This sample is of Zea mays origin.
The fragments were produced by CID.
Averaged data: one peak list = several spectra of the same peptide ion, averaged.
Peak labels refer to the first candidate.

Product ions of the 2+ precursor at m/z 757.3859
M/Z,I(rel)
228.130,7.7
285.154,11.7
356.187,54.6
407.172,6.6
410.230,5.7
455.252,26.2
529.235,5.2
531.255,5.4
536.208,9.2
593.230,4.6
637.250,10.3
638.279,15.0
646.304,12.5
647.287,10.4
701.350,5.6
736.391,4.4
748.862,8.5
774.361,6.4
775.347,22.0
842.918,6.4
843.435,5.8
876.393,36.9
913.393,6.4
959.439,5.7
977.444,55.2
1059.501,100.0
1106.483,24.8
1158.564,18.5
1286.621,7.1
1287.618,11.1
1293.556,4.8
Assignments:
228.130 → b2
285.154 → b3
356.187 → b4
455.252 → b5
748.862 → p-NH3(2+)
774.361 → y6
1059.501 → y9
1158.564 → y10
1286.621 → y12
1287.618 → y12 isotope
Sequences that fit: {"NLGAVPTSHDDFLK": "very likely"}
Monoisotopic mass: 1512.7573 Da
Matched intensity: 49%
Stretches of unproven order: N1-L2, P6-S8, H9-K14